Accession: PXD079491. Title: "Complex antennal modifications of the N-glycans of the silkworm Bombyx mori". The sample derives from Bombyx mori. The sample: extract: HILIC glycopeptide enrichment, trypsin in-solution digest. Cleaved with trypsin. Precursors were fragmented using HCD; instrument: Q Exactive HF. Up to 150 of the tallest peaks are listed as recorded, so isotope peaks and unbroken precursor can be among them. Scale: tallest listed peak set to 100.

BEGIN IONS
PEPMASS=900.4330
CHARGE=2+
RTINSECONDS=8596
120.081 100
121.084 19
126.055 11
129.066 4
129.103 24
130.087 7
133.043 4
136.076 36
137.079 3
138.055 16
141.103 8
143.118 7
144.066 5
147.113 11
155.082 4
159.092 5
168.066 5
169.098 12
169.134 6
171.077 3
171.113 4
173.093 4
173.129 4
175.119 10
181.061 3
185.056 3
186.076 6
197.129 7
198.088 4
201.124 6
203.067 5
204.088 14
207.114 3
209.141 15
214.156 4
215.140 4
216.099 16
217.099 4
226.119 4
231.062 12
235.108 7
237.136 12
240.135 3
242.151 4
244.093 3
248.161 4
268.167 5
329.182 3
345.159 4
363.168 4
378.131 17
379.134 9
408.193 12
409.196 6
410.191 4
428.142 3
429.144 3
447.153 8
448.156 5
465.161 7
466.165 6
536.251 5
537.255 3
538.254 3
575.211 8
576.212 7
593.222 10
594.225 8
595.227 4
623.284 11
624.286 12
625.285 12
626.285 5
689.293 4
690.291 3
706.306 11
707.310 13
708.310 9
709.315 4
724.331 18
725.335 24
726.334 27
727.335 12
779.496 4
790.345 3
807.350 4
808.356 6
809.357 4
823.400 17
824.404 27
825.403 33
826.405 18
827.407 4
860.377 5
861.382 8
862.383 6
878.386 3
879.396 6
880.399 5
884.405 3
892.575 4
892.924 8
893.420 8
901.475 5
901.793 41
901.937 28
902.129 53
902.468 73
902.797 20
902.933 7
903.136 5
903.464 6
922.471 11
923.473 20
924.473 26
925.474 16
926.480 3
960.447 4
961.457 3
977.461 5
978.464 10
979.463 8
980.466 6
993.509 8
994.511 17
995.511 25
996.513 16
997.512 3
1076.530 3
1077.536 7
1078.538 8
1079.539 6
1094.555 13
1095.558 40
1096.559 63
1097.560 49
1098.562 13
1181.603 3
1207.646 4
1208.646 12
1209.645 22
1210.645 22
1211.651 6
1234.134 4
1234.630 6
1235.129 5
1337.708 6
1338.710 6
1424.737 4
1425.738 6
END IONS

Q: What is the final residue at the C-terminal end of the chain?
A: Residue: lysine (K).

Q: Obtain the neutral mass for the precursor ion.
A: First m/z − 1.00728, then × 2: 1798.851 Da.

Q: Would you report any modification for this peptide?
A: Yes, record carbamidomethylation on C14.

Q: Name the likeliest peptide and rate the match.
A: DDFSQITAVVTSQC[+57.0215]TK
Est. probability: 99%
Runners-up: -

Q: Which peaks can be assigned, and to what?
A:
- imm F, 120.081
- imm F M+1, 121.084
- y1-18, 129.103
- y1-17, 130.087
- imm C(cam), 133.043
- y1, 147.113
- a2, 203.067
- b2, 231.062
- y2, 248.161
- SQI internal, 329.182
- FSQ-18 internal, 345.159
- FSQ internal, 363.168
- b3, 378.131
- b3 M+1, 379.134
- y3, 408.193
- y3 M+1, 409.196
- b4-18, 447.153
- b4, 465.161
- y4, 536.251
- y4 M+1, 537.255
- b5-18, 575.211
- b5, 593.222
- b5 M+1, 594.225
- b5 M+2, 595.227
- y5, 623.284
- b6, 706.306
- y6-17, 707.310
- y6-17 M+1, 708.310
- y6-17 M+2, 709.315
- y6, 724.331
- b7, 807.350
- y7, 823.400
- b8-18, 860.377
- b8, 878.386
- y8, 922.471
- b9, 977.461
- y9, 993.509
- b10, 1076.530
- y10-17, 1077.536
- y10-17 M+1, 1078.538
- y10-17 M+2, 1079.539
- y10, 1094.555
- y11, 1207.646

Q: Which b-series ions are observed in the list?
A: b2, b3, b4, b5, b6, b7, b8, b9 and b10.

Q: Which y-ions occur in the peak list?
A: y1, y2, y3, y4, y5, y6, y7, y8, y9, y10 and y11.